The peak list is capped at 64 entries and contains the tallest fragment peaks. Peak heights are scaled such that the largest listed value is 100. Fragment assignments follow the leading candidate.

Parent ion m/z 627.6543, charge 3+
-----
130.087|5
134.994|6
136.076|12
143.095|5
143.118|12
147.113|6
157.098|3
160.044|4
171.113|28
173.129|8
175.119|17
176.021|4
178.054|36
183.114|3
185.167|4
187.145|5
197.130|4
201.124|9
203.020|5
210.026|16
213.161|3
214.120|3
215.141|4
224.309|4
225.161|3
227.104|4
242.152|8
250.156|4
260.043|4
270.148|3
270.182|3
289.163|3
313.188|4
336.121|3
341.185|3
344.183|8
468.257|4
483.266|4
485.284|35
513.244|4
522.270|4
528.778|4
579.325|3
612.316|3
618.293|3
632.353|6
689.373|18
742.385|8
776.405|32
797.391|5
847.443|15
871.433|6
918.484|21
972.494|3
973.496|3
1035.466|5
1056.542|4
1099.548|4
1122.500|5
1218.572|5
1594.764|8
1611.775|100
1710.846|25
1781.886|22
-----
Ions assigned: y1 175.12, y4 579.33, y5 742.39, y6 871.43, y8 1099.55, y13 1611.78, y14 1710.85, y15 1781.89, b2 171.11, b3 270.18, b14 2+ 797.39, y13-NH3 1594.76, a2 143.12, internal VP 197.13, internal PSRGD 513.24, internal PSRGDV 612.32, Y immonium 136.08
Rank 1: VAVPSRGDVEEYQYLR (very strong, 99%)
Mods: none; Calculated monoisotopic mass: 1879.9428 Da; Error: -0.9 ppm; Bonds covered: 9 of 15; Taxon: Saccharomyces cerevisiae; Observed mass: 1879.941 Da; Termini: one end was not made by the enzyme; Residues the ladder does not order: P4-D8, V9-E10, Q13-Y14

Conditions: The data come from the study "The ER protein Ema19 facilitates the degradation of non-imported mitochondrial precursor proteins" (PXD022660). Species in the dataset: Chlamydomonas reinhardtii and Saccharomyces cerevisiae. Recorded for this sample: material: cell lysate; medium: full medium with 2% glucose; extract: GFP-Trap co-immunoprecipitation, on-bead tryptic digest. Cleavage enzyme: trypsin. Measurements were performed with Q Exactive HF as the instrument. Fragment peaks have been charge-reduced to 1+ wherever their charge could be determined.